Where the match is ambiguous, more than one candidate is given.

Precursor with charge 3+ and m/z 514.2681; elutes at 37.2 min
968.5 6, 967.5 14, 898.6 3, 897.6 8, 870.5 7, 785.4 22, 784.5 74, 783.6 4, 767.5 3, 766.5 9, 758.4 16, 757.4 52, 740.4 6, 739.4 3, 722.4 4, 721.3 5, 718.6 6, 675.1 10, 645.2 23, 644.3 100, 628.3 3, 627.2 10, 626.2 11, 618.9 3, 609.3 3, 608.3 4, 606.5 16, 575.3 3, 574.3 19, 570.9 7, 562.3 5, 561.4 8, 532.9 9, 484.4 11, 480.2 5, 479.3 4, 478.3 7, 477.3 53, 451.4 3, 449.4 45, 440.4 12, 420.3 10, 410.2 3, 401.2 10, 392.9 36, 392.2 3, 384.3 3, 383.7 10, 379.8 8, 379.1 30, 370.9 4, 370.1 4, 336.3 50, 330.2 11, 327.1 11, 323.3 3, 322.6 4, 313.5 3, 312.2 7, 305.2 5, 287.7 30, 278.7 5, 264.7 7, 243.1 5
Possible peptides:
1. [iTRAQ8plex]-DGPPLLENAHSS, probability 99%
Calculated monoisotopic mass: 1539.7836 Da
Backbone bonds with an ion: 10 of 11
Neutral mass: 1539.782 Da
What each peak is: 287.7 b3^2; 312.2 y3-18; 330.2 y3; 336.3 b4^2; 379.1 y7^2; 392.2 a1; 392.9 b5^2; 401.2 y4; 420.3 b1; 440.4 b6-18^2; 449.4 b6^2; 477.3 b2; 478.3 b2 13C; 484.4 y9^2; 532.9 y10^2; 561.4 y11^2; 570.9 b8^2; 574.3 b3; 575.3 b3 13C; 606.5 b9^2; 644.3 y6; 645.2 y6 13C; 675.1 b10^2; 718.6 b11^2; 740.4 y7-17; 757.4 y7; 758.4 y7 13C; 766.5 b5-18; 767.5 b5-18 13C; 784.5 b5; 785.4 b5 13C; 870.5 y8; 897.6 b6; 898.6 b6 13C; 967.5 y9; 968.5 y9 13C

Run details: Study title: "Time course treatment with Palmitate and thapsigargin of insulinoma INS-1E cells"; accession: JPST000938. Taxon: Rattus rattus. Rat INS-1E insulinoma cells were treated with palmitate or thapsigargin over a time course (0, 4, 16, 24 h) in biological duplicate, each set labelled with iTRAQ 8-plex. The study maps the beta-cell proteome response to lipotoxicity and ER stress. The sample: material: INS-1E insulinoma cells; strain: INS-1E. Enzyme: trypsin. These are CID spectra acquired on LTQ Orbitrap Velos. Fragment tolerance: 0.5 m/z.